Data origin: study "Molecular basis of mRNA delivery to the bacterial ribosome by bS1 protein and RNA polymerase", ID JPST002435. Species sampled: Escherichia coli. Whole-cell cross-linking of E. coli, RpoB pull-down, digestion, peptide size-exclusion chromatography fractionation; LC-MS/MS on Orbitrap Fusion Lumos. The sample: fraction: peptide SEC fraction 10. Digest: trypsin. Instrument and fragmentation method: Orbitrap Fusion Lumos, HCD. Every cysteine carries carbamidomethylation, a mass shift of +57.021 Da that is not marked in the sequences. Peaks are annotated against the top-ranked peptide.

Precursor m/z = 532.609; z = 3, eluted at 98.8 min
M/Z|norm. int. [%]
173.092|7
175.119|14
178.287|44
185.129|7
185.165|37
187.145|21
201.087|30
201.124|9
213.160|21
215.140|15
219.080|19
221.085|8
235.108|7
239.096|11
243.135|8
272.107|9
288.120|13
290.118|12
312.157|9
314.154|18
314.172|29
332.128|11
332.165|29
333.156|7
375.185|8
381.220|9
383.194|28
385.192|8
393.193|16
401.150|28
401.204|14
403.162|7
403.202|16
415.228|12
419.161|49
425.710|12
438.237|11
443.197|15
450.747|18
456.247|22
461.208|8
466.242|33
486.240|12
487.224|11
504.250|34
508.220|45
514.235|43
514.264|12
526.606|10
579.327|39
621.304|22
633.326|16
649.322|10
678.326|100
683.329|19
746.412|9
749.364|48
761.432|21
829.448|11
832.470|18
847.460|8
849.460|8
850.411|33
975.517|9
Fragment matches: {"y1": 175.119, "a2": 185.165, "b2": 213.160, "y7²⁺": 375.185, "y3": 393.193, "y8²⁺": 425.710, "y4": 508.220, "p-H2O³⁺": 526.606, "y5": 621.304, "b6": 633.326, "y6": 678.326, "y13-H2O²⁺": 683.329, "b7": 746.412, "y7": 749.364, "b8-H2O": 829.448, "b8": 847.460, "y8": 850.411, "b10": 975.517}
Suggested sequence: LVDFSALTAGLDMSR (0.99)
PTMs: none | Calculated mass: 1594.8025 Da | Matched intensity: 35% | Bond coverage: 9 of 14 | From protein: Nicotinate phosphoribosyltransferase (pncB, Q8XDE8) | Residues: 154-168 | Taxon: Escherichia coli | Observed mass: 1594.805 Da